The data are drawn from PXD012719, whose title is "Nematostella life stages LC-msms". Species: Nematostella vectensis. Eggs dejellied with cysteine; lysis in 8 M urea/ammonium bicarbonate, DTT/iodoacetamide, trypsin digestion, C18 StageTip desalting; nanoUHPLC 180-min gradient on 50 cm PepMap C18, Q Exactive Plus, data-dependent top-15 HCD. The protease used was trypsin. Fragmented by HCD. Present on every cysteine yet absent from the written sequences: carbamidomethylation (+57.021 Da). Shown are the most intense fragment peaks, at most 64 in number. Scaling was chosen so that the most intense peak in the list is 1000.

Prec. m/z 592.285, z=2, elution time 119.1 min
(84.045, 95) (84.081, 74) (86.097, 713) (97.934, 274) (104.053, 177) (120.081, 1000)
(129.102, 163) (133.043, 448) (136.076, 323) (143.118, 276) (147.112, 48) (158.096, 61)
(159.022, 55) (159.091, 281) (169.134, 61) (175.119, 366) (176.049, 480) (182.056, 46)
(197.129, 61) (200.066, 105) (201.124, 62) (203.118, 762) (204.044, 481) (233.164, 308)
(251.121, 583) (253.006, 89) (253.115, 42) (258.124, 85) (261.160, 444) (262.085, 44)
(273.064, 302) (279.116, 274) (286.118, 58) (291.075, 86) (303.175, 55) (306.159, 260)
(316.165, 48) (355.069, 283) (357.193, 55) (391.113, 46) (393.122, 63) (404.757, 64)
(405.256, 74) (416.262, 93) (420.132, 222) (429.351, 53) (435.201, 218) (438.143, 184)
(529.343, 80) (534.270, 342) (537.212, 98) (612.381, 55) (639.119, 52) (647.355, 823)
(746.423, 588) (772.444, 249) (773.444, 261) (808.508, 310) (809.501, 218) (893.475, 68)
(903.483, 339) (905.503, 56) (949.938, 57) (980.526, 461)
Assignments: y1 +R (175.119), y2 +M (306.159), y3 +E (435.201), y4 +V (534.270), y5 +L (647.355), y6 +V (746.423), y8 +SF (980.526), b1 +(+43.01)-C (204.044), b2 +S (291.075), b3 +F (438.143), b4 +V (537.212), b2-H2O (273.064), b3-H2O (420.132), a1 (176.049), immonium E-H2O (84.045), immonium L/I (86.097), immonium M (104.053), immonium F (120.081), immonium C(cam) (133.043)
Leading candidate: (+43.01)-CSFVLVEMR
Estimated confidence: probable
PTMs: carbamylation on the N-terminus
Calculated mass: 1182.5526 Da
Explained intensity: 51%
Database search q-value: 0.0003
Taxon: Nematostella vectensis
Measured neutral mass: 1182.555 Da